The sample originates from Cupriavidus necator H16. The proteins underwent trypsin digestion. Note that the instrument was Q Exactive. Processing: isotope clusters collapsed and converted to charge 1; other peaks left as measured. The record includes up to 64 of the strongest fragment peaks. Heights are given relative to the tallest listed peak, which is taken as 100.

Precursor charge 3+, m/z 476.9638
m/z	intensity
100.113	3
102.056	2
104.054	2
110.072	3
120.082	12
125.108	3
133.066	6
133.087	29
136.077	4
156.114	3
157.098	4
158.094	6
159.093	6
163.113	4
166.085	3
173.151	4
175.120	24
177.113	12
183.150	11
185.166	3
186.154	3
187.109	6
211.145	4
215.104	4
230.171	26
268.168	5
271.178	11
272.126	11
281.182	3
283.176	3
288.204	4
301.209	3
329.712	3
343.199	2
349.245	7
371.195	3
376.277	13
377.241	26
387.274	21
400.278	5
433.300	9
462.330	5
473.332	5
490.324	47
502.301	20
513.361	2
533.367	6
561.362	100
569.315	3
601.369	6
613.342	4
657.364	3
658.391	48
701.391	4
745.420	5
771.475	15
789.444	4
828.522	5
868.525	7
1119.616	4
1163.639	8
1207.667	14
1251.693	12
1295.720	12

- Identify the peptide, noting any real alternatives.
  1. [TMT6plex]-FLAPLGVDVIR: near certain

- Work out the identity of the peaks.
  120.082,F immonium
157.098,internal-GV
158.094,y1-NH3+
175.120,y1+
183.150,internal-PL-CO
187.109,internal-VD-CO
211.145,internal-PL
215.104,internal-VD
230.171,cleaved tag
268.168,internal-PLG
271.178,y2-NH3+
272.126,internal-GVD
288.204,y2+
349.245,a1+
371.195,internal-GVDV
377.241,b1+
387.274,y3+
462.330,a2+
490.324,b2+
502.301,y4+
533.367,a3+
561.362,b3+
601.369,y5+
658.391,y6+
771.475,y7+
828.522,b6+
868.525,y8+

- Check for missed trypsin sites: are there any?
  None.

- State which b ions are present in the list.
  b1, b2, b3 and b6.

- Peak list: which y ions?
  y1, y2, y3, y4, y5, y6, y7 and y8.

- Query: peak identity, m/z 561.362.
  m/z 561.362 corresponds to b3+, i.e. the first 3 residues (FLA), charge 1+.